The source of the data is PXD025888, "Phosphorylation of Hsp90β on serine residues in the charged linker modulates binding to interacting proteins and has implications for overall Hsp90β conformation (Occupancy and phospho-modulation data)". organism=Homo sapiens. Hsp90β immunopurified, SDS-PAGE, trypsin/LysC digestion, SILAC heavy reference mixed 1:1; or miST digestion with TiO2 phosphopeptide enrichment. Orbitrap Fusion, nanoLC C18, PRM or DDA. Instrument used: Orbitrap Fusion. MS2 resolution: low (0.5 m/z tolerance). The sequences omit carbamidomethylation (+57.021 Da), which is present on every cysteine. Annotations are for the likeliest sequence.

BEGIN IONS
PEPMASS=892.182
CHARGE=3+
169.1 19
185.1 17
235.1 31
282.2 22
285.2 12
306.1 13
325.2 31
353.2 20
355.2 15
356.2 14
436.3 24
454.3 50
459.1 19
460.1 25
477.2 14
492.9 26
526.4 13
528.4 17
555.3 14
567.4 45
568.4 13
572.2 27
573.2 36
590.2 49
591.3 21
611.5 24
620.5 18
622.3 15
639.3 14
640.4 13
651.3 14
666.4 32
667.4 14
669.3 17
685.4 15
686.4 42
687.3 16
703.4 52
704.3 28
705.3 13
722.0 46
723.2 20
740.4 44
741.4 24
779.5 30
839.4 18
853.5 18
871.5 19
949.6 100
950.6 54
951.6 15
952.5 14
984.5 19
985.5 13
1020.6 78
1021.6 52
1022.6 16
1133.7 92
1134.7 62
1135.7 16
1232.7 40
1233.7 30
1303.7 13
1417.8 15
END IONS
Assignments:
m/z 235.1: b2
m/z 306.1: b3
m/z 325.2: y3
m/z 436.3: y4-H2O or b9++
m/z 454.3: y4
m/z 459.1: b5-H2O
m/z 460.1: b5-NH3
m/z 477.2: b5
m/z 492.9: b10++
m/z 528.4: b11++
m/z 567.4: y5
m/z 568.4: y5 13C
m/z 572.2: b6-H2O
m/z 573.2: b6-NH3
m/z 590.2: b6
m/z 591.3: b6 13C
m/z 620.5: b13-H2O++
m/z 666.4: y6
m/z 667.4: y6 13C
m/z 685.4: b7-H2O
m/z 686.4: b14++
m/z 703.4: b7
m/z 704.3: b7 13C
m/z 722.0: b15++
m/z 779.5: y7
m/z 853.5: b9-H2O
m/z 871.5: b9
m/z 949.6: y9
m/z 950.6: y9 13C
m/z 984.5: b10
m/z 985.5: b10 13C
m/z 1020.6: y10
m/z 1021.6: y10 13C
m/z 1133.7: y11
m/z 1134.7: y11 13C
m/z 1232.7: y12
m/z 1233.7: y12 13C
m/z 1303.7: y13
m/z 1417.8: y14
Peptide matches:
#1 SM[Oxidation]AGNIIPAIATTNAVIAGLIVLEGLK[Label:13C(6)15N(2)] - 99%
Mods: oxidation on M2 and a heavy SILAC label on K27
Molecular formula: C113[13C]6H208N28[15N]2O36S
Calculated mass: 2673.5230 Da
Explained intensity: 75%
Bonds covered: 19 of 26
Protein: SUMO-activating enzyme subunit 2 (UBA2, Q9UBT2)
Species: Homo sapiens
Neutral mass: 2673.524 Da
Stretches of unproven order: S1-M2, G4-N5, P8-A9, G19-L20, G25-K27